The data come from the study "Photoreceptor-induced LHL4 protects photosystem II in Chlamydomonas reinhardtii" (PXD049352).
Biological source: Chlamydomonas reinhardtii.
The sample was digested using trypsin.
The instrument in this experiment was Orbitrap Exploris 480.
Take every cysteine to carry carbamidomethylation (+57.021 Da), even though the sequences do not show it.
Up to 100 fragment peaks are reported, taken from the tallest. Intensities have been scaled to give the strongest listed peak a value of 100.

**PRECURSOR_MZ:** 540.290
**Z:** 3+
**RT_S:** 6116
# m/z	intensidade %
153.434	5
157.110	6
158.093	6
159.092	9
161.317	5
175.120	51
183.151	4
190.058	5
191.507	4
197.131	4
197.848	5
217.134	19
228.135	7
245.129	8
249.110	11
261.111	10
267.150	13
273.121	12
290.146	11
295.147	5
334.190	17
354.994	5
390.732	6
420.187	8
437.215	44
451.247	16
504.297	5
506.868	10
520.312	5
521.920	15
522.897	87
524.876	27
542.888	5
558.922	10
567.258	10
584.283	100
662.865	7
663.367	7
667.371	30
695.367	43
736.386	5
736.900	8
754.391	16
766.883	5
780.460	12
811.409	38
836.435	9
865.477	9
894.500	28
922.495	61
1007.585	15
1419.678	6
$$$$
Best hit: FFRPFLGGIFFDR (prob. 99%)
Molecular formula: C82H111N19O16
Matched intensity: 64%
Protein match: Amine oxidase domain-containing protein (CHLRE_12g560900v5, A0A2K3D5G7)
Residues: 209-221
Peak assignments:
mz,ion
157.110,y1-H2O
158.093,y1-NH3
175.120,y1
217.134,int PF-CO
228.135,int LGG
245.129,int PF
267.150,a2
273.121,y2-NH3
290.146,y2
295.147,b2
420.187,y3-NH3
437.215,y3
451.247,b3
567.258,y4-NH3
584.283,y4
662.865,y11(2+)
663.367,y11(2+)+i
667.371,a5
695.367,b5
754.391,y6
811.409,y7
865.477,b7
894.500,a8
922.495,b8